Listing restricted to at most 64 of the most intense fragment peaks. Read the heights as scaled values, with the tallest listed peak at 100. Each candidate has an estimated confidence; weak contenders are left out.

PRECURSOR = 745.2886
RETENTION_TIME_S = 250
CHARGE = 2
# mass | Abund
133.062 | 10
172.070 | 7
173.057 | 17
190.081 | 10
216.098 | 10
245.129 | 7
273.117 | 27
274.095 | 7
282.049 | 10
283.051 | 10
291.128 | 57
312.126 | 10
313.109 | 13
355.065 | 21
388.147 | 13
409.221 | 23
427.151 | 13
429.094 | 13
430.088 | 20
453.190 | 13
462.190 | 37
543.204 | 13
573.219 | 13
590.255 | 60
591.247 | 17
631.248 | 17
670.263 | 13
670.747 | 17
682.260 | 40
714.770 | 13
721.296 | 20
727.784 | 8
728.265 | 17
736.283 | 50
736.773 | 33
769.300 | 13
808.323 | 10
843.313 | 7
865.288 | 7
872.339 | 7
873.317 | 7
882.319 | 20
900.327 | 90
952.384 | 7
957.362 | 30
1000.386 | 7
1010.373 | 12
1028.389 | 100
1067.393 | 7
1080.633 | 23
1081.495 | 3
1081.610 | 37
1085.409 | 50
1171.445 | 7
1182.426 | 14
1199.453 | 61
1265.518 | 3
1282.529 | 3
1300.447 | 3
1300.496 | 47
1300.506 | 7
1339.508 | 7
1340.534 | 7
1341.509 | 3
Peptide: GGNSHNDSMGAGNTGN (99%)
Molecular formula: C54H84N22O26S
Monoisotopic mass: 1488.5648 Da
Matched intensity: 74%
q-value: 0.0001
Neutral mass: 1488.563 Da
Assignments: y1 (133.062), y2-H2O (172.070), y2-NH3 (173.057), y2 (190.081), NT internal (216.098), y3-H2O (273.117), y3 (291.128), y4-NH3 (388.147), b5 (453.190), y5 (462.190), b12++ (543.204), y7-NH3 (573.219), y7 (590.255), y13++ (631.248), b15-H2O++ (670.263), b15-NH3++ (670.747), b7 (682.260), y8 (721.296), precursor-H2O++ (736.283), precursor-NH3++ (736.773), b8 (769.300), y9 (808.323), a9 (872.339), b9-H2O (882.319), b9 (900.327), b10 (957.362), b11-H2O (1010.373), b11 (1028.389), b12-H2O (1067.393), b12 (1085.409), b13-NH3 (1182.426), b13 (1199.453), b14 (1300.496), b15-H2O (1339.508)

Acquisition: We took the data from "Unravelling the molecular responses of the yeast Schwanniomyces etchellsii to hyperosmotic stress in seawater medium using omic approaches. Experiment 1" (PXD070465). The sample: organism: Schwanniomyces etchellsii; strain: CECT 11406; material: yeast cells. Digestion enzyme: trypsin. Acquired on TripleTOF 6600+.